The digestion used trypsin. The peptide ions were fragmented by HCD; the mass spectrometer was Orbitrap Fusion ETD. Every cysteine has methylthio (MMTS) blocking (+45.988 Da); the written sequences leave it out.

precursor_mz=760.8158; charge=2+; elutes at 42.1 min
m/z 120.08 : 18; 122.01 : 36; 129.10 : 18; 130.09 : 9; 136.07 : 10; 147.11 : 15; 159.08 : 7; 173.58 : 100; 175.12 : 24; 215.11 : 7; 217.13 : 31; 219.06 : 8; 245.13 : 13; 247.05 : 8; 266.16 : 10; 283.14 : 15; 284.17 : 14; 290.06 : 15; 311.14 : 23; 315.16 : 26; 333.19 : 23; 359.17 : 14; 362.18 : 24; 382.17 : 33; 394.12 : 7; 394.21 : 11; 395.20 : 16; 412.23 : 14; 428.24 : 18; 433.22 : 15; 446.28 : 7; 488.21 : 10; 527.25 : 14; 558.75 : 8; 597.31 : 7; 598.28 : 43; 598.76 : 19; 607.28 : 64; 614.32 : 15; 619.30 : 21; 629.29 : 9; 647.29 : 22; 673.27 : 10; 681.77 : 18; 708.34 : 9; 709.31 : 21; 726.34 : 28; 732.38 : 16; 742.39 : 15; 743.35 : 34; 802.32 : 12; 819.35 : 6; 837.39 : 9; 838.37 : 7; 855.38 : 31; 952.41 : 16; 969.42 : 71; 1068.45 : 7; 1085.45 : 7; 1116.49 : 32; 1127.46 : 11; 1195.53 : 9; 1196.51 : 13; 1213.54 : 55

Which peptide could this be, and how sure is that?
* ASCPFNEQADQHK (99%)

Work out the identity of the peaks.
969.42 [y8], 607.28 [y10^2], 1213.54 [y10], 598.28 [y5], 1116.49 [y9], 855.38 [y7], 217.13 [int. PF-CO], 726.34 [y6], 709.31 [y6-NH3], 598.76 [y10-NH3^2], 120.08 [imm(F)], 681.77 [y11^2], 129.10 [y1-H2O], 952.41 [y8-NH3], 395.20 [y3-NH3], 290.06 [b3-H2O], 147.11 [y1], 359.17 [int. PFN], 284.17 [y2], 527.25 [y4], 412.23 [y3], 245.13 [int. PF], 1196.51 [y10-NH3], 394.21 [y3-H2O], 673.27 [y11-NH3^2], 266.16 [y2-H2O], 1195.53 [y10-H2O], 708.34 [y6-H2O], 130.09 [y1-NH3], 837.39 [y7-H2O], 219.06 [int. CP-CO], 247.05 [int. CP], 558.75 [y9^2], 159.08 [b2], 394.12 [int. CPF]